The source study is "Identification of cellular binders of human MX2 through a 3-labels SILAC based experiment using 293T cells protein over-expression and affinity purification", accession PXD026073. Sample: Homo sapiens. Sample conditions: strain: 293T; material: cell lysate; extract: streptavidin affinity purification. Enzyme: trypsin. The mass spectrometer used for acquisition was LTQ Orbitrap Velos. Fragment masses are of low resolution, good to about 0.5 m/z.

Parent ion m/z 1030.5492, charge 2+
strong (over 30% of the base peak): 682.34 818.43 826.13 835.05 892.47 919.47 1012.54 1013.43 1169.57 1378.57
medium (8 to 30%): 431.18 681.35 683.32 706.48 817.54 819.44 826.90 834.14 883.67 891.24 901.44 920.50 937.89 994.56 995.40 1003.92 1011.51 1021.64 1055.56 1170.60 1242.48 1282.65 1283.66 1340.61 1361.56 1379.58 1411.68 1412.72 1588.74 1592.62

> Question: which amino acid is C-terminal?
Arginine (R).

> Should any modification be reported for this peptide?
Yes, namely a heavy SILAC label on K9, a heavy SILAC label on K11 and a heavy SILAC label on R16.

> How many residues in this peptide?
Peptide length = 16 residues.

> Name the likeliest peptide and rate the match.
YIDQEELNK[+8.0142]TK[+8.0142]PIWTR[+10.0083]
How sure: 0.90

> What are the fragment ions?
{"y(5)": 682.34, "y(5) isotope": 683.32, "y(11)++": 706.48, "y(6)": 818.43, "y(6) isotope": 819.44, "y(13)++": 835.05, "b(7)": 891.24, "y(14)++": 892.47, "y(7)-H2O": 901.44, "y(7)": 919.47, "y(7) isotope": 920.50, "parent-H2O++": 1021.64, "y(8)": 1055.56, "y(9)": 1169.57, "y(9) isotope": 1170.60, "b(10)": 1242.48, "y(10)": 1282.65, "y(10) isotope": 1283.66, "b(11)-NH3": 1361.56, "b(11)": 1378.57, "b(11) isotope": 1379.58, "y(11)": 1411.68, "y(11) isotope": 1412.72, "b(13)": 1588.74}

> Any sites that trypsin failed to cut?
It has none.

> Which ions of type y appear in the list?
y5, y6, y7, y8, y9, y10, y11, y13 and y14.

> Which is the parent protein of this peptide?
Heat shock protein HSP 90-alpha A2 (HSP90AA2P, Q14568), residues 283 to 298; it is shared, with other genes numbering 3.